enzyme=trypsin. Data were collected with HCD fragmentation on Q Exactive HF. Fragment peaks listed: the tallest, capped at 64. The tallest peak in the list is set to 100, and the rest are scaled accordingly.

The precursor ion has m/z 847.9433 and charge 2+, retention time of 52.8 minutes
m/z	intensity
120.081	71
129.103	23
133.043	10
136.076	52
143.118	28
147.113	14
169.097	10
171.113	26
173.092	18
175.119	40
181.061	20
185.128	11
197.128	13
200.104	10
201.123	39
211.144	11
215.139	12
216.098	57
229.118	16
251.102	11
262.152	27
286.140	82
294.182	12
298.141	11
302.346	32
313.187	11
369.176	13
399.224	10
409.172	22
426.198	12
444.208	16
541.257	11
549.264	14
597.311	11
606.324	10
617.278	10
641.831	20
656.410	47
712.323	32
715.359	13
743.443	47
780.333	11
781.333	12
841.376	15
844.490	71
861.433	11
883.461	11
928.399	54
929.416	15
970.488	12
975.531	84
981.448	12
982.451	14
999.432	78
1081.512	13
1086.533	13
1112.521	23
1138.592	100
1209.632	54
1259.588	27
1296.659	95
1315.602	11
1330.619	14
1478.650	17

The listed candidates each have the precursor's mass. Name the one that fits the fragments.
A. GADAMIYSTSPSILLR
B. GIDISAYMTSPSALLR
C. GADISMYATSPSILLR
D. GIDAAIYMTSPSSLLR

B: GIDISAYMTSPSALLR.

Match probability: 0.99
Identified fragments: 1138.592 is y10, 1296.659 is y12, 975.531 is y9, 286.140 is b3, 844.490 is y8, 1209.632 is y11, 136.076 is immonium Y, 656.410 is y6, 743.443 is y7, 175.119 is y1, 201.123 is internal IS, 143.118 is a2, 171.113 is b2, 229.118 is internal ID, 185.128 is internal AL, 399.224 is b4